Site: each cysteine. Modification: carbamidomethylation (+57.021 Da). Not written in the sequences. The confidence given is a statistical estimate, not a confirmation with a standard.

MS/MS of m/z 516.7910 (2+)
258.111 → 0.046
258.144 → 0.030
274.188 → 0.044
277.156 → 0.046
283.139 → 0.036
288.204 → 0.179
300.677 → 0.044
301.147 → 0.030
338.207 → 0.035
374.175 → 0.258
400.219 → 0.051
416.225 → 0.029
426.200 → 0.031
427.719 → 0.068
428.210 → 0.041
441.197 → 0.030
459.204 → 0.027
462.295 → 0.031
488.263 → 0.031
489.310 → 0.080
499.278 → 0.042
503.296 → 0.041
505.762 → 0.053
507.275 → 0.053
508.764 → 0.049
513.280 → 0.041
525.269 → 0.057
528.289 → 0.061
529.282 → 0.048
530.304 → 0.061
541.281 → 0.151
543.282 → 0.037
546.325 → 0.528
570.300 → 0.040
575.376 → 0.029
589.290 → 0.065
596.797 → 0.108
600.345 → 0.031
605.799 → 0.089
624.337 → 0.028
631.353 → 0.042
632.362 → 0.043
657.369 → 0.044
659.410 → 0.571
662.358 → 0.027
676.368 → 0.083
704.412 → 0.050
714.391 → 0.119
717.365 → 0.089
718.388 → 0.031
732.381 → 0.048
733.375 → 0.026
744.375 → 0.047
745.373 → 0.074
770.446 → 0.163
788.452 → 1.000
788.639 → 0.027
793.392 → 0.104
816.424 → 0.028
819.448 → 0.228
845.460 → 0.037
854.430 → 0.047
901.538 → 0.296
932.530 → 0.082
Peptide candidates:
- MLELGGSVVK, probability 0.99
Chemical formula: C45H81N11O14S
Explained intensity: 46%
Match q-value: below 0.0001
Protein: Type I phosphodiesterase/nucleotide pyrophosphatase family protein (MXAN_4303, Q1D4E5)
Protein positions: 384-393
Species: Myxococcus xanthus
Observed mass: 1031.567 Da
Stretches of unproven order: G5-K10
Identified fragments:
y6+: 546.325
y7+ +L: 659.410
y8+ +E: 788.452
y9+ +L: 901.538
b3+ +MLE: 374.175
y8-H2O+: 770.446
Probably co-isolated: LYVSEQLGGPSQLR/3 at m/z 516.28, with b2+ 277.156, y2+ 288.204, y4+ 503.296, y5+ 600.345, y6+ 657.369, y7+ 714.391

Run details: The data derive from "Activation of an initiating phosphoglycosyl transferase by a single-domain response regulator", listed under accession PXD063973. In terms of species, the sample is from Myxococcus xanthus DK 1622. Sample conditions: strain: DK1622 background; material: cells. enzyme=trypsin. These are HCD spectra acquired on Orbitrap Exploris 480.